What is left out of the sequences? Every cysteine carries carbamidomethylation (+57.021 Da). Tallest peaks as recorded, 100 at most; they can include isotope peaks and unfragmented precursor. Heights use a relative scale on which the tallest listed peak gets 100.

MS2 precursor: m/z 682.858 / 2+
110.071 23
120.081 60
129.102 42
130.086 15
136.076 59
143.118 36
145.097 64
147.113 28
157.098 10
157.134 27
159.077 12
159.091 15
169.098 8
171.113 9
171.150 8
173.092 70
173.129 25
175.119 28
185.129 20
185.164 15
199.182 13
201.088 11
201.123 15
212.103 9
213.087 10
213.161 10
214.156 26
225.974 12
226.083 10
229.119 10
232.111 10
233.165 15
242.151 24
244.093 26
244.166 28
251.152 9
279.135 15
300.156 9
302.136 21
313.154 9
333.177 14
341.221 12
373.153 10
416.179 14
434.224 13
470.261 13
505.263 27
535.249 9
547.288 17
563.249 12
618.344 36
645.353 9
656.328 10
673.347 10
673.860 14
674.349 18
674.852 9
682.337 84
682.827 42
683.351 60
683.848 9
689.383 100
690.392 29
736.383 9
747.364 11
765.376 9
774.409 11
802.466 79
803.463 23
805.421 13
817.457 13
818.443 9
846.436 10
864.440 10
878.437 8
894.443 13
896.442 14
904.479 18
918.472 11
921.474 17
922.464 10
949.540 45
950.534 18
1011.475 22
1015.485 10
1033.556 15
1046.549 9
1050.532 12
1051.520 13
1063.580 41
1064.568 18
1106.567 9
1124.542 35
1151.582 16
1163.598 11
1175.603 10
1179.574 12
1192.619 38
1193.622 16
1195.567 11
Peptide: TAENFIALATGEK
How sure: 0.99
Other candidates: nothing close
PTMs: none
Molecular formula: C60H97N15O21
Calculated monoisotopic mass: 1363.6983 Da
Bond coverage: 10 of 12
Measured neutral mass: 1363.701 Da
Identified fragments:
- y1 +K, 147.113
- y3 +GE, 333.177
- y4 +T, 434.224
- y5 +A, 505.263
- y6 +L, 618.344
- y7 +A, 689.383
- y8 +I, 802.466
- y9 +F, 949.540
- y10 +N, 1063.580
- y11 +E, 1192.619
- b2 +TA, 173.092
- b3 +E, 302.136
- b4 +N, 416.179
- b5 +F, 563.249
- b7 +IA, 747.364
- y1-H2O, 129.102
- y1-NH3, 130.086
- y10-NH3, 1046.549
- y11-NH3, 1175.603
- a2, 145.097
- a5, 535.249
- precursor-H2O++, 673.860
- precursor-NH3++, 674.349
- IA-CO internal, 157.134
- TG internal, 159.077
- IA internal, 185.129
- AE internal, 201.088
- EN-H2O internal, 226.083
- EN internal, 244.093
- imm(F), 120.081
- precursor-NH3++ iso1, 674.852
- y7 iso1, 690.392
- y8 iso1, 803.463
- y11 iso1, 1193.622

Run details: Sampled organism(s): Scophthalmus maximus. Conditions of this sample: material: liver lipid droplets; time: 48 hours post-injection; treatment: PBS injection (control). The peptides result from digestion with trypsin. Spectra were acquired by HCD fragmentation; the instrument was Q Exactive HF.